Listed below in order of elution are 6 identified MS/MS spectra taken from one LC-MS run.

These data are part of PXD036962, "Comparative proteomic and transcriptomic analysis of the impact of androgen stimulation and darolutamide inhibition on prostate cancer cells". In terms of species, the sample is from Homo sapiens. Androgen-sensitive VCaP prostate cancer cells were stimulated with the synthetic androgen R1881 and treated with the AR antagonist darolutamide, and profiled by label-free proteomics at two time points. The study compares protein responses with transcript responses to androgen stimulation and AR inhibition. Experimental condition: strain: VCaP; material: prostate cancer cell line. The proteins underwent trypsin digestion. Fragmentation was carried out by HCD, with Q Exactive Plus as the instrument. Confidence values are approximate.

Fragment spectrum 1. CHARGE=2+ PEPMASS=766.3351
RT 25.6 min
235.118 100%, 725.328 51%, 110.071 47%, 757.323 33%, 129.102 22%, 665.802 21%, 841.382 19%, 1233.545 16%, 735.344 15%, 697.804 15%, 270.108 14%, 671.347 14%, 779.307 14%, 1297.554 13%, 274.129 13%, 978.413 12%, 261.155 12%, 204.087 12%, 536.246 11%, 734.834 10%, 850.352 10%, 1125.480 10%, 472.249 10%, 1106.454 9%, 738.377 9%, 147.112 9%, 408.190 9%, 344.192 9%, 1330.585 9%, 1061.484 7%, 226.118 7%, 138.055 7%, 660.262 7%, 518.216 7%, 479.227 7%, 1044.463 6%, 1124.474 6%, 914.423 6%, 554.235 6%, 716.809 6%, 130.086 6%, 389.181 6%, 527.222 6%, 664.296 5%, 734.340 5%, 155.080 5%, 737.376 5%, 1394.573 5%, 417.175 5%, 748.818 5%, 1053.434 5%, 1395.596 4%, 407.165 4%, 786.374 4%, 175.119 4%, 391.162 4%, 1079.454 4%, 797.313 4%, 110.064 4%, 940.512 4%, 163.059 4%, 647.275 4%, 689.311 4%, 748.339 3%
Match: HPGDFGADAQGAM[+15.9949]NK
P(correct): 0.99
Peak assignments: 235.118 -> b2, 110.071 -> immonium H, 757.323 -> prec-H2O^2, 129.102 -> y1-H2O, 665.802 -> y14-CH4SO^2, 1233.545 -> y13-CH4SO, 735.344 -> y7, 697.804 -> y14^2, 270.108 -> internal PGD, 671.347 -> y7-CH4SO, 779.307 -> b8-H2O, 1297.554 -> y13, 274.129 -> b3-H2O, 978.413 -> y10, 261.155 -> y2, 536.246 -> y5, 850.352 -> b9-H2O, 1125.480 -> y11, 472.249 -> y5-CH4SO, 1106.454 -> b12-H2O, 147.112 -> y1, 408.190 -> y3, 344.192 -> y3-CH4SO, 518.216 -> b11-H2O^2, 479.227 -> y4, 1124.474 -> b12, 554.235 -> b5, 130.086 -> y1-NH3, 527.222 -> b11^2, 155.080 -> internal PG, 417.175 -> y8-NH3^2, 1053.434 -> b11, 407.165 -> b4, 786.374 -> y8-CH4SO, 391.162 -> y3-NH3, 797.313 -> b8, 647.275 -> y6-NH3

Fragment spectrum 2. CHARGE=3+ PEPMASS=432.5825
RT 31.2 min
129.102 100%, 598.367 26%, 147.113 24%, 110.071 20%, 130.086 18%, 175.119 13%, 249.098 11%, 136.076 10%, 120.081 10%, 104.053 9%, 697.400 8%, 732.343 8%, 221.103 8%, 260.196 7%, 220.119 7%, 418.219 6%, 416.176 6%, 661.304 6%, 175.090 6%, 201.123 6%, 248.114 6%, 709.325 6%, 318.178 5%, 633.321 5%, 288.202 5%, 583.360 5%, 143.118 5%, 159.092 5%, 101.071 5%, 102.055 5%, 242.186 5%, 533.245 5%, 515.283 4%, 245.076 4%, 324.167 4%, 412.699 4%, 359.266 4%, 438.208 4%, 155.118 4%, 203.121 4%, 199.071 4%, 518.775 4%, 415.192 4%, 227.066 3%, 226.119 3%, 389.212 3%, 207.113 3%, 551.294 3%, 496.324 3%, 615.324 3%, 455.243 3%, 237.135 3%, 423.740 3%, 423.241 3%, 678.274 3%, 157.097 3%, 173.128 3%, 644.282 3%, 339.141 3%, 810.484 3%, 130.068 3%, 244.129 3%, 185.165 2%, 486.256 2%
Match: LKEDINSHVIK
P(correct): 0.99
Peak assignments: 129.102 -> y1-H2O, 147.113 -> y1, 110.071 -> immonium H, 130.086 -> y1-NH3, 697.400 -> y6, 260.196 -> y2, 583.360 -> y5, 102.055 -> immonium E, 242.186 -> b2, 324.167 -> internal SHV, 359.266 -> y3, 438.208 -> internal NSHV, 518.775 -> b9^2, 496.324 -> y4, 339.141 -> internal NSH, 810.484 -> y7, 486.256 -> b4

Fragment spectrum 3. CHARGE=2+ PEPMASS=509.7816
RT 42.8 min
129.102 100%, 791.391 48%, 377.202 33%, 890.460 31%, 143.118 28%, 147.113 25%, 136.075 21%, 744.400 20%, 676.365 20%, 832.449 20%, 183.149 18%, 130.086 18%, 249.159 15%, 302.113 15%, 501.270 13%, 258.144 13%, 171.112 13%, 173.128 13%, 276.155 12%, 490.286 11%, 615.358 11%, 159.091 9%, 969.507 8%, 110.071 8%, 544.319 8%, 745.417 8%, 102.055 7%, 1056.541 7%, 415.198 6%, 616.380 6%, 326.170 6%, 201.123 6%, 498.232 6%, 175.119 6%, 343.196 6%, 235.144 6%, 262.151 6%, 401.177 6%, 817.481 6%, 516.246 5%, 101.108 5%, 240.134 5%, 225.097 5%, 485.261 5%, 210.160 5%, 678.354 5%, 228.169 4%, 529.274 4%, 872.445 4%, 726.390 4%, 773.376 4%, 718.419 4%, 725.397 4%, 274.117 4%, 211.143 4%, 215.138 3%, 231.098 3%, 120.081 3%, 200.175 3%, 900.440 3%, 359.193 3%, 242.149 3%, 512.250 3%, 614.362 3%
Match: KVDWLTEK
P(correct): 0.99
Peak assignments: 129.102 -> y1-H2O, 791.391 -> y6, 377.202 -> y3, 890.460 -> y7, 147.113 -> y1, 676.365 -> y5, 130.086 -> y1-NH3, 302.113 -> internal DW, 501.270 -> prec-NH3^2, 258.144 -> y2-H2O, 276.155 -> y2, 490.286 -> y4, 159.091 -> immonium W, 102.055 -> immonium E, 415.198 -> internal DWL, 326.170 -> b3-NH3, 343.196 -> b3, 516.246 -> internal DWLT, 101.108 -> a1, 210.160 -> b2-H2O, 228.169 -> b2, 529.274 -> b4, 872.445 -> b7, 773.376 -> y6-H2O, 725.397 -> b6-H2O, 274.117 -> internal DW-CO, 211.143 -> b2-NH3, 215.138 -> internal LT, 231.098 -> internal TE, 200.175 -> a2, 359.193 -> y3-H2O, 512.250 -> b4-NH3
Probable second peptide in the scan: VAGIESHSELQISR/3 at m/z 509.27, with 171.112 -> b2, 175.119 -> y1, 262.151 -> y2, 616.380 -> y5, 745.417 -> y6, 832.449 -> y7, 969.507 -> y8, 1056.541 -> y9

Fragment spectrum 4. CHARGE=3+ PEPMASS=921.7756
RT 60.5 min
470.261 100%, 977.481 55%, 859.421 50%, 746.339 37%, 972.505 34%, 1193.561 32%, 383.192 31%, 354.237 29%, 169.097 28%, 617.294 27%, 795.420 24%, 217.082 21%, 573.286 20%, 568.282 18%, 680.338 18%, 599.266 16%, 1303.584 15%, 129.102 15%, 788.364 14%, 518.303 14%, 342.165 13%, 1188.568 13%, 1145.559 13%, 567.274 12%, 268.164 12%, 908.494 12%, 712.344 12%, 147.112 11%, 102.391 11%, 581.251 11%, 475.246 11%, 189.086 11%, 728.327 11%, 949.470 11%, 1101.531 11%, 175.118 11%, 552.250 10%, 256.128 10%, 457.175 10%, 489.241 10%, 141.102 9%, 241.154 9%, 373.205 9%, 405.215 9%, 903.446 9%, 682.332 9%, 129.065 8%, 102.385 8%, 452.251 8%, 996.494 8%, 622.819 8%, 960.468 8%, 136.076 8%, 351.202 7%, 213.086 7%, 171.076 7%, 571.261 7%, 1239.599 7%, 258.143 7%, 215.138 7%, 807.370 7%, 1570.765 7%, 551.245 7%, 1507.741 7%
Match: TDPGTATNHQGLPAVDSEILEM[+15.9949]PPEK
P(correct): 0.90
Peak assignments: 470.261 -> y4, 859.421 -> y7, 746.339 -> y6, 972.505 -> y8, 1193.561 -> b12, 383.192 -> internal PAVD, 169.097 -> internal PA, 617.294 -> y5, 795.420 -> y7-CH4SO, 217.082 -> b2, 599.266 -> internal PAVDSE, 1303.584 -> y11, 129.102 -> y1-H2O, 788.364 -> b16^2, 1188.568 -> y10, 268.164 -> internal GLP, 147.112 -> y1, 189.086 -> a2, 728.327 -> y6-H2O, 1101.531 -> y9, 256.128 -> internal PGT, 141.102 -> internal PA-CO, 373.205 -> y3, 452.251 -> y4-H2O, 213.086 -> internal DP, 1239.599 -> y11-CH4SO, 258.143 -> y2-H2O, 1570.765 -> y14

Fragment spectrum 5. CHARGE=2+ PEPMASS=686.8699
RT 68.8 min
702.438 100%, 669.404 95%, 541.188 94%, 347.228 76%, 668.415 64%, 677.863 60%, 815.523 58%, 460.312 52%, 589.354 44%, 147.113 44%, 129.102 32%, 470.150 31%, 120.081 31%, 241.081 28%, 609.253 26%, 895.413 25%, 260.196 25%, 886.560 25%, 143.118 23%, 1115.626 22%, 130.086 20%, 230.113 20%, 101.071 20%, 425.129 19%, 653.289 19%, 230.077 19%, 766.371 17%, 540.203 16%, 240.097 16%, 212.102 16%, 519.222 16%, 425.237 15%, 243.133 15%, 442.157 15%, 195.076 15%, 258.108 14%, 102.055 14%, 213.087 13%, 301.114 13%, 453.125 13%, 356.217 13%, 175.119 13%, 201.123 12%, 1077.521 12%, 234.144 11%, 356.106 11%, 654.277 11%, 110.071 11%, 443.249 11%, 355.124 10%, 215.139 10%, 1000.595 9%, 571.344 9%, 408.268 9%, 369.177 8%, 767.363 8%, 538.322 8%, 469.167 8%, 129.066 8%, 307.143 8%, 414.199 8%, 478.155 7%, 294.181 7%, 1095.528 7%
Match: QEDNAIIEISLK
P(correct): 0.99
Peak assignments: 702.438 -> y6, 541.188 -> b5-NH3, 347.228 -> y3, 677.863 -> prec-H2O^2, 815.523 -> y7, 460.312 -> y4, 589.354 -> y5, 147.113 -> y1, 129.102 -> y1-H2O, 470.150 -> b4-NH3, 241.081 -> b2-NH3, 895.413 -> b8-H2O, 260.196 -> y2, 886.560 -> y8, 1115.626 -> y10, 130.086 -> y1-NH3, 230.113 -> a2, 101.071 -> a1, 653.289 -> b6-H2O, 230.077 -> internal DN, 766.371 -> b7-H2O, 540.203 -> b5-H2O, 240.097 -> b2-H2O, 243.133 -> internal IE, 258.108 -> b2, 102.055 -> immonium E, 301.114 -> internal DNA, 356.217 -> internal IIE, 201.123 -> internal IS, 356.106 -> b3-NH3, 654.277 -> b6-NH3, 443.249 -> internal IEIS, 355.124 -> b3-H2O, 215.139 -> internal IE-CO, 1000.595 -> y9, 571.344 -> y5-H2O, 408.268 -> y7^2, 469.167 -> b4-H2O, 414.199 -> internal DNAI, 1095.528 -> b10-H2O

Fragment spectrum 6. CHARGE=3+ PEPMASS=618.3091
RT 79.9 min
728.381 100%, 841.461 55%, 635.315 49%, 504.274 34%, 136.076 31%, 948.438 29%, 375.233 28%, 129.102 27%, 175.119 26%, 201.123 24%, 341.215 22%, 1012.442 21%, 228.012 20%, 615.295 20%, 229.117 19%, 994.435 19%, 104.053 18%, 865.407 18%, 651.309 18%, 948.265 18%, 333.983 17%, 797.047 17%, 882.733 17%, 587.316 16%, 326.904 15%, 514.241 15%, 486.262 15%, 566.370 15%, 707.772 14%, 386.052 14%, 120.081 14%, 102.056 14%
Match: KEDLELIM[+15.9949]TEMEISR
P(correct): 0.98
Peak assignments: 728.381 -> b6, 841.461 -> b7, 635.315 -> y5, 504.274 -> y4, 948.438 -> y8-CH4SO, 375.233 -> y3, 175.119 -> y1, 201.123 -> internal IS, 1012.442 -> y8, 615.295 -> b5, 229.117 -> internal DL, 994.435 -> y8-H2O, 104.053 -> immonium M, 865.407 -> y7, 486.262 -> b4, 102.056 -> immonium E